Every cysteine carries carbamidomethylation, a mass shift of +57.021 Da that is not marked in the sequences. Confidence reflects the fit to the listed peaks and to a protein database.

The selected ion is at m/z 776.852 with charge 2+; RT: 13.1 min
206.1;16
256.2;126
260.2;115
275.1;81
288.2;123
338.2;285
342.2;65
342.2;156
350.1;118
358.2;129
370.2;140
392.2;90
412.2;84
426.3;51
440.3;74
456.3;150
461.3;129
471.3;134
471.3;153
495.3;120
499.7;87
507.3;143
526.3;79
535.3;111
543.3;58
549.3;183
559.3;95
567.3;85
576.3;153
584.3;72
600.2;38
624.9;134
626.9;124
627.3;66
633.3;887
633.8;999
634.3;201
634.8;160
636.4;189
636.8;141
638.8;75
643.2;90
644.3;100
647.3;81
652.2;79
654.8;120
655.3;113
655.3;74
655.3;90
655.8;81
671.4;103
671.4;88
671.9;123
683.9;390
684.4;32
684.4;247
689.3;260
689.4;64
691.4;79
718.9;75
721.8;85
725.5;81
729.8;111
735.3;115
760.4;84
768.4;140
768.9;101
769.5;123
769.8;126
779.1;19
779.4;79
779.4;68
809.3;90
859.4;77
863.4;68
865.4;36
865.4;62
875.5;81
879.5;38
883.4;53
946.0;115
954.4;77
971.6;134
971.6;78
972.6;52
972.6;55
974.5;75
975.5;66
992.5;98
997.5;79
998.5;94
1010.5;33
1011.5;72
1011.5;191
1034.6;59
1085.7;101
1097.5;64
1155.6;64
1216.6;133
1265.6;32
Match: DATPASFSSHVDYR
Assignment confidence: very high
Close rivals: none found
PTMs: none | Formula: C67H97N19O24 | Theoretical neutral mass: 1551.6954 Da | Explained intensity: 25% | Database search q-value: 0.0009 | From protein: Repressible alkaline phosphatase (PHO8, P11491) | Protein positions: 174-187 | Precursor neutral mass: 1551.689 Da
Fragment assignments: 338.2 -> y2, 689.3 -> y5, 863.4 -> y7, 1010.5 -> y8, 1097.5 -> y9, 549.3 -> y9(2+), 1265.6 -> y11, 633.3 -> y11(2+), 683.9 -> y12(2+), 288.2 -> b3, 456.3 -> b5, 543.3 -> b6, 535.3 -> y4-NH3, 671.4 -> y5-H2O, 992.5 -> y8-H2O, 260.2 -> a3

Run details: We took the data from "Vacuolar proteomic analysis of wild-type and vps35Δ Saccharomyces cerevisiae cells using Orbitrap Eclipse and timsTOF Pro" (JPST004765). The sample was obtained from Saccharomyces cerevisiae. Recorded for this sample: strain: BY4741; material: isolated vacuoles; genotype: wild type; time: stationary phase. Digestion enzyme: trypsin. MS2 resolution: low (0.5 m/z tolerance).